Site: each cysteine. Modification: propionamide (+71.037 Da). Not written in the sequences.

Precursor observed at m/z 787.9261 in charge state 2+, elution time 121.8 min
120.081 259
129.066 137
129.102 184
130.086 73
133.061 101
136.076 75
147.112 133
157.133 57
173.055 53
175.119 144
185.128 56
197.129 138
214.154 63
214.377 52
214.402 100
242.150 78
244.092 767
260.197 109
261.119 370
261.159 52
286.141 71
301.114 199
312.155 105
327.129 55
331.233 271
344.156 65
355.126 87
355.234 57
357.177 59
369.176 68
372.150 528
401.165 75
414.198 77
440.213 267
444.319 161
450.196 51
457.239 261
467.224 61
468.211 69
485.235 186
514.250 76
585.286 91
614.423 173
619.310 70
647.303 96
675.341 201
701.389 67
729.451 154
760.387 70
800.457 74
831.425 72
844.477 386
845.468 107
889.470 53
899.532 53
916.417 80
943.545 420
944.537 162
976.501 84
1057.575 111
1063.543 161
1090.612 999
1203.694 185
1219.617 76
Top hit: AGDQIFVDDGLIALK (0.99)
Modifications: none | Molecular formula: C71H115N17O23 | Precursor error: +1.6 ppm | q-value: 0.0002 | Protein match: Pyruvate kinase (PANT1444_LOCUS1239, A0A7S0E0H8) | Residues the ladder does not order: A1-G2, G10-L11
Identified fragments:
ion	m/z
Imm-F	120.081
b2	129.066
y1-H2O	129.102
y1-NH3	130.086
y1	147.112
internal-IA-CO	157.133
internal-GD	173.055
internal-IA	185.128
internal-QI-CO	214.154
internal-QI	242.150
b3	244.092
y2	260.197
internal-IF	261.159
internal-DGL	286.141
internal-GDQ	301.114
y3	331.233
a4	344.156
b4-NH3	355.126
internal-GLIA	355.234
internal-DQI	357.177
b4	372.150
internal-DDGL	401.165
internal-GDQI	414.198
y4	444.319
a5	457.239
b5-H2O	467.224
b5-NH3	468.211
b5	485.235
y6	614.423
y7	729.451
y8	844.477
y9	943.545
y10	1090.612
y11	1203.694

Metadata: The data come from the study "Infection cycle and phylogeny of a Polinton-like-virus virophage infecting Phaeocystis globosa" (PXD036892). Proteolysis: trypsin. Peptides were fragmented with HCD.